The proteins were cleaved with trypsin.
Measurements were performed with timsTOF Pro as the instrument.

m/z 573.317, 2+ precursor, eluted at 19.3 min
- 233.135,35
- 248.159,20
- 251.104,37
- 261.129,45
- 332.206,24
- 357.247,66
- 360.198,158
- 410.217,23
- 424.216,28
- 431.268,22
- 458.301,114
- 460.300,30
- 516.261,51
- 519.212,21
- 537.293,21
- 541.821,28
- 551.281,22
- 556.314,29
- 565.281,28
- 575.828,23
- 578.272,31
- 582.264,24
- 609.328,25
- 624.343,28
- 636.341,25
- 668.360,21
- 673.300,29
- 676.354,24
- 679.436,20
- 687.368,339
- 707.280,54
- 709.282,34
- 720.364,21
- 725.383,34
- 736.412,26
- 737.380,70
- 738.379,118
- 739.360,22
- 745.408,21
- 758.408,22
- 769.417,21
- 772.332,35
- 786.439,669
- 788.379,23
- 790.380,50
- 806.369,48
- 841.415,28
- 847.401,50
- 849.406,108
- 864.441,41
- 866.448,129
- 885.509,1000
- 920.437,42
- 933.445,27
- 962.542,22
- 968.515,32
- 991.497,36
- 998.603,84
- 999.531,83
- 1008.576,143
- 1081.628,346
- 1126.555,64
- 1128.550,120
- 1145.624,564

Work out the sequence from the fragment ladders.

The precursor ion (m/z 573.317, charge 2+) has a neutral mass of 1144.619 Da.

y series | from C-terminus | start H2O + H+ (19.018):
y(n) 357.247: +338.229 = a stretch of undetermined residues
y(n) 458.301: +101.054 = T
y(n) 687.368: +229.067 = a gap that could be D + N
y(n) 786.439: +99.071 = V
y(n) 885.509: +99.070 = V
y(n) 998.603: +113.094 = L/I
From the end of the y ladder to the whole peptide (MH+): 147.02 = M(+15.99)

The b ladder begins at 1.007 (a proton) and is read from the N-terminus:
b2 261.129: +260.122 = a gap that could be L/I + M(+15.99), or P + Y
b3 360.198: +99.069 = V
b(n) 999.531: +639.333 = a stretch of undetermined residues
Gap between the last b ion and the whole peptide (MH+, less water): 128.09 = K

Joining the ladders at b 999.531 and y 357.247: 210.14 = a gap that could be L/I + P

That gives M[Oxidation]LVV(229.067 Da)T(210.14 Da)K; these steps do not settle the rest. I and L are not distinguished.

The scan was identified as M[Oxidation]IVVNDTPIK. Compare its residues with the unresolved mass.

ND accounts for the 229.067 gap (calc. 229.070).
PI accounts for the 210.14 gap (calc. 210.137).
Peptide mass: 1144.616 Da (calculated).

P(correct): 99%
Assignments: y(3) at 357.247 | y(4) at 458.301 | y(6) at 687.368 | y(7) at 786.439 | y(8) at 885.509 | y(9) at 998.603 | b(2) at 261.129 | b(3) at 360.198 | b(9) at 999.531 | y(7)-17 at 769.417 | b(6)-64 at 624.343 | a(2) at 233.135 | a(3) at 332.206